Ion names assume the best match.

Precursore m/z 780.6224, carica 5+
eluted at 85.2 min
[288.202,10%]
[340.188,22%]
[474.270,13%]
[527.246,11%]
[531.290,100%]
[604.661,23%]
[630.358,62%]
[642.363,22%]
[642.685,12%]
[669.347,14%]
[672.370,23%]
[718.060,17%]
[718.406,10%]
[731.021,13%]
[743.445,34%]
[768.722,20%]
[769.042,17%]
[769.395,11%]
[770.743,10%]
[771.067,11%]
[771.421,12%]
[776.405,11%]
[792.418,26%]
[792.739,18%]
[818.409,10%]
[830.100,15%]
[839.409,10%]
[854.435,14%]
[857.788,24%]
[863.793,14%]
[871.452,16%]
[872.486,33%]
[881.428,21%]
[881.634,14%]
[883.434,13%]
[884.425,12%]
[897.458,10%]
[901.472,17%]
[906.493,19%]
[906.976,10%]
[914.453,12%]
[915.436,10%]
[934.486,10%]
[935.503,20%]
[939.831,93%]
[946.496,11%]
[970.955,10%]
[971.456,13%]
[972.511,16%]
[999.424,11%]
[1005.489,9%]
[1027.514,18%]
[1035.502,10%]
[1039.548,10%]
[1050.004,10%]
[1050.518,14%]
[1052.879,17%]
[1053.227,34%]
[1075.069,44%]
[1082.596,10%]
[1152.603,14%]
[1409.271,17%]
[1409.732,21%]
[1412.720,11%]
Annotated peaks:
| m/z | ion |
|---|---|
| 288.20 | y2 +IR |
| 474.27 | y4 +GE |
| 531.29 | y5 +G |
| 630.36 | y6 +V |
| 743.45 | y7 +I |
| 872.49 | y8 +E |
| 934.49 | y26+++ |
| 935.50 | b17++ |
| 1039.55 | b19++ +HA |
| 1075.07 | b20++ +A |
| 792.42 | b22+++ +PE |
| 830.10 | b23+++ +I |
| 863.79 | b24+++ +T |
| 901.47 | b25+++ +L |
| 939.83 | b26+++ +D |
| 1052.88 | b29+++ +PLE |
| 1409.73 | b13-NH3 |
| 340.19 | int. PEI |
| 669.35 | int. PEITLD |
ID: VTVMNRVLNATVQRTADHAAPEITLDPLEIVGGEIR [90%]
Modifications: none
Elemental formula: C168H284N50O54S
Calculated monoisotopic mass: 3898.0735 Da
Bonds covered: 15 of 35
Protein's organism: Mus musculus
Neutral mass: 3898.076 Da
Residues the ladder does not order: V1-A10, T11-D17, H18-A19, P21-E22, P27-L28, G33-E34, I35-R36

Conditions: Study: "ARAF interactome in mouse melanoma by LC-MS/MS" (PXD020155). The biological source of the sample is Mus musculus. Experimental condition: strain: NRAS-mutated mouse melanoma cells; material: cultured melanoma cells; medium: HAM F-12 with 10% fetal bovine serum; extract: anti-ARAF immunoprecipitation, on-bead tryptic digest. Protease used: trypsin. MS instrument: Q Exactive HF-X | fragmentation: HCD.